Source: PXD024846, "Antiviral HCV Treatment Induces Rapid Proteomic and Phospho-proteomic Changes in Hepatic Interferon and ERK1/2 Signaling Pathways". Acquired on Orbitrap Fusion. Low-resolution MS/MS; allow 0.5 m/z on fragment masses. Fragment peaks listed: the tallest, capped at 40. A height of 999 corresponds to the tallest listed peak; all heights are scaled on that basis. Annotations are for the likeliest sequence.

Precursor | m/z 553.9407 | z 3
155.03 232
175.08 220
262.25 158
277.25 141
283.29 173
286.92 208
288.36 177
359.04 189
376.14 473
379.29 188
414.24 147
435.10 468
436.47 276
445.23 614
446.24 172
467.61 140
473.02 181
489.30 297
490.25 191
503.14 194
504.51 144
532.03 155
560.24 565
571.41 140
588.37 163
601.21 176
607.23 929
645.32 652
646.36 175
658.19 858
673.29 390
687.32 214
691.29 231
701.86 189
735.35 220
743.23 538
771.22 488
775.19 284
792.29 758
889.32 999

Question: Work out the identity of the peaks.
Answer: y8 889.32; y5 607.23; b4 658.19; y7 792.29; y8^2 445.23; b4-H3PO4 560.24; b12^2 743.23; b5 771.22; y3 435.10; b5-H3PO4 673.29; y6 735.35; y1 175.08; y12^2 687.32; b3-H3PO4 503.14; y6-H2O^2 359.04; b3 601.21; b7-H3PO4^2 414.24

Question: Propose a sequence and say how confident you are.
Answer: [+229.1629]-GS[+79.9663]FGLPGQGDFLR, firm, 99%

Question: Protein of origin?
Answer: Membrane-associated phosphatidylinositol transfer protein 2 (PITPNM2, Q9BZ72), residues 1276 to 1288.

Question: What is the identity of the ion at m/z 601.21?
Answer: The ion observed at m/z 601.21 is b3. It represents the first 3 residues (GSF), charge 1+.

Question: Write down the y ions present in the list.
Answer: y1, y3, y5, y6, y7, y8 and y12.